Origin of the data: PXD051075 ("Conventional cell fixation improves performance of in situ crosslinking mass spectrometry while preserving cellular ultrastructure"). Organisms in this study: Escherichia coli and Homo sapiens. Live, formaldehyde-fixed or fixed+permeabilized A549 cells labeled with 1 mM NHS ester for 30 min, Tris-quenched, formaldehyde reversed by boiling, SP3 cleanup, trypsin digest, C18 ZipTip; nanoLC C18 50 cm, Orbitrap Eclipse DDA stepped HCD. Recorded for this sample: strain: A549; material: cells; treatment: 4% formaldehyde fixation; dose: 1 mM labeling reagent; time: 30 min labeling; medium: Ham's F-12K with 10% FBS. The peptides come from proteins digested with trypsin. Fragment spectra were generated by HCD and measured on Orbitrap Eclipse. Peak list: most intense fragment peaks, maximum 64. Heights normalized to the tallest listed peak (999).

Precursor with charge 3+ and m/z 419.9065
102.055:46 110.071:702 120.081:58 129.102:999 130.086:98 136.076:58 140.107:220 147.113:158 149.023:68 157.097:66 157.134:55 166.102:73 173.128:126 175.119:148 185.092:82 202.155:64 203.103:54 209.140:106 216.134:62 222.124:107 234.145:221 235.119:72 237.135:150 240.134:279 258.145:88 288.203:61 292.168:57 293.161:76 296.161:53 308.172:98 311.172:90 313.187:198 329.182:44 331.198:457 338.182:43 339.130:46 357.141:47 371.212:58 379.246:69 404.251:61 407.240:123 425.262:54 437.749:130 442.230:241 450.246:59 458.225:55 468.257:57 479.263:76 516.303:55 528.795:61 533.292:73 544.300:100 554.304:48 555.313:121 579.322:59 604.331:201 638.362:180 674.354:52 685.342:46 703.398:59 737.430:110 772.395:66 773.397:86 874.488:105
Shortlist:
1. K[Propionyl]QEIVAEKEK - fairly high
Mods: propionylation on K1
Molecular formula: C55H96N14O19
Bonds covered: 7 of 9
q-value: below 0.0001
Assignments: y1 147.113 | y3 404.251 | y4 533.292 | y5 604.331 | y6 703.398 | b2 313.187 | b2++ 157.097 | b3 442.230 | b4 555.313 | y1-H2O 129.102 | y1-NH3 130.086 | y2-H2O 258.145 | b2-NH3 296.161 | a1 157.134 | imm. E 102.055